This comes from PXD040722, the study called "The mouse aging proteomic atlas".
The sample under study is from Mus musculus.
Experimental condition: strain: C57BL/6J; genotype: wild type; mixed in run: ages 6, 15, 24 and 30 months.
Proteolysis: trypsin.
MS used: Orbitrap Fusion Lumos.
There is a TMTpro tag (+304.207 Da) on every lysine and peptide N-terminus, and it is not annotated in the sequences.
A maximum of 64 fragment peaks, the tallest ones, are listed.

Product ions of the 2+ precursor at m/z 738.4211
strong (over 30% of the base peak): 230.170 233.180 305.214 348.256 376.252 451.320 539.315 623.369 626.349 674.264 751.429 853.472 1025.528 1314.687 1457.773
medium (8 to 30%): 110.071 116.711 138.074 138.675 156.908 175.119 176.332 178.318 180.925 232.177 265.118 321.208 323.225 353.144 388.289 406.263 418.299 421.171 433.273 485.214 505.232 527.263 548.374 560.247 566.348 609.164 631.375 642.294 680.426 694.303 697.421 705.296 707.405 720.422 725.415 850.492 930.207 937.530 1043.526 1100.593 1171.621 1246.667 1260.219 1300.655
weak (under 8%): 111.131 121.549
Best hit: AYSVQGDK
Certainty: 99%
Formula: C53[13C]14H108N12[15N]4O20 | Calculated monoisotopic mass: 1474.8277 Da | Precursor mass error: -0.0 ppm | Matched intensity: 47% | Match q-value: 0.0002 | Source protein: DNA polymerase lambda (Poll, Q9QXE2)
Fragment assignments: 305.214 is whole tag, 348.256 is a1, 376.252 is b1, 451.320 is y1, 539.315 is b2, 566.348 is y2, 623.369 is y3, 626.349 is b3, 697.421 is a4, 707.405 is b4-H2O, 725.415 is b4, 751.429 is y4, 850.492 is y5, 853.472 is b5, 937.530 is y6, 1025.528 is b7, 1100.593 is y7